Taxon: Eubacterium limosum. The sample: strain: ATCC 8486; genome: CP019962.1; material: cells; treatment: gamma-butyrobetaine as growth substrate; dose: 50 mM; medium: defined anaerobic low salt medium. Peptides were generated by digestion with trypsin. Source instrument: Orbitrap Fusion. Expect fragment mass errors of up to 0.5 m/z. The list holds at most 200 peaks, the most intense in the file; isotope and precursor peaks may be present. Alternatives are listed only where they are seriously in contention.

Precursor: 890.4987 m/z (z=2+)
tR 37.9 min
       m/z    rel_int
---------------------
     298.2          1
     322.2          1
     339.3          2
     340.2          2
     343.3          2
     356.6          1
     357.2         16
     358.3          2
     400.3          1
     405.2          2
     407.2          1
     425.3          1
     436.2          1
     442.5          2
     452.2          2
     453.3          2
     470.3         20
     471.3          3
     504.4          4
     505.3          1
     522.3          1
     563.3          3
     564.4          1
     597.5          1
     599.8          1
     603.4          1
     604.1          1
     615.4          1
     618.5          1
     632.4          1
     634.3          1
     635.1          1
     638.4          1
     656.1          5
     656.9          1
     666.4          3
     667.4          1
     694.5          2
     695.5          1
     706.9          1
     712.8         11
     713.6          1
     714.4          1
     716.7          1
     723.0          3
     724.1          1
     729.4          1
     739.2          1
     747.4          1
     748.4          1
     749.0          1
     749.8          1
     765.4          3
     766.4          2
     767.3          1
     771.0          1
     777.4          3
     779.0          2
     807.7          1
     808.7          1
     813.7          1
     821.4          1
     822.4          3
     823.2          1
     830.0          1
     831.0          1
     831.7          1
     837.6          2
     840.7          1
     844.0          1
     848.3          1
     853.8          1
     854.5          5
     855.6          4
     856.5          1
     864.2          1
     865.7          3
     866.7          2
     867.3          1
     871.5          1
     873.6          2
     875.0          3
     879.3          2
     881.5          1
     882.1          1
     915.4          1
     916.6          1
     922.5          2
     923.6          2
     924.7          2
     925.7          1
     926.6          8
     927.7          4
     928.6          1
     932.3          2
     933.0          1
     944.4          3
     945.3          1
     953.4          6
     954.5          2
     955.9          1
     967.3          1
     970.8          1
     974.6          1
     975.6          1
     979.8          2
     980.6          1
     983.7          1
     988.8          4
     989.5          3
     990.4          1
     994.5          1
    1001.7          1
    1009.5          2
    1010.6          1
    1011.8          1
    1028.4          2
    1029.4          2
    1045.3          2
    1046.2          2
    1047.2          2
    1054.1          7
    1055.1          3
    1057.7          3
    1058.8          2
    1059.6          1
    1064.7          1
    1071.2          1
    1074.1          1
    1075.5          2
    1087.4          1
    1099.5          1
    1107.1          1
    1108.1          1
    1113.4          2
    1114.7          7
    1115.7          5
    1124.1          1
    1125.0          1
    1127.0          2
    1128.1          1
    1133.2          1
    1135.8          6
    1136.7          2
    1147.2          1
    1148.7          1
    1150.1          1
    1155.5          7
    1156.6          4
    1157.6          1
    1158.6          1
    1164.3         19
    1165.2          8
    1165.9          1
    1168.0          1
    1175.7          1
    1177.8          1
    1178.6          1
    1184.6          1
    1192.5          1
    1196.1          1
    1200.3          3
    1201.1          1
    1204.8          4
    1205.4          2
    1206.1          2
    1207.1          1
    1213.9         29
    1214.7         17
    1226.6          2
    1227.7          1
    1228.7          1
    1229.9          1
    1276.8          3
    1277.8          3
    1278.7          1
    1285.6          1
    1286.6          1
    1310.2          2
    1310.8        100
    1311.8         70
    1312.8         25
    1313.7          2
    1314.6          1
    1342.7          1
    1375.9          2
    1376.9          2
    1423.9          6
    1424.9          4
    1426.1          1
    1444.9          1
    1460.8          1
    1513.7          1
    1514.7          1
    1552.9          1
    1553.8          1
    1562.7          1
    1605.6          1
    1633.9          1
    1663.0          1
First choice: NLEIPVGMPLLVVEEK
Match confidence: 99%
Other contenders: none
Chemical formula: C81H138N18O24S | Calculated mass: 1778.9852 Da | Explained intensity: 53% | Observed mass: 1778.983 Da | Order not shown by the fragments: N1-E3, P9-V12, V13-K16
Assignments: 357.2 = b3+; 358.3 = b3+ isotope; 470.3 = b4+; 471.3 = b4+ isotope; 504.4 = y4+; 505.3 = y4+ isotope; 656.1 = y12++; 666.4 = b6+; 667.4 = b6+ isotope; 712.8 = y13++; 854.5 = b8+; 926.6 = y8+; 927.7 = y8+ isotope; 1057.7 = y9+; 1058.8 = y9+ isotope; 1114.7 = y10+; 1115.7 = y10+ isotope; 1213.9 = y11+; 1214.7 = y11+ isotope; 1276.8 = b12+; 1277.8 = b12+ isotope; 1310.8 = y12+; 1311.8 = y12+ isotope; 1423.9 = y13+; 1424.9 = y13+ isotope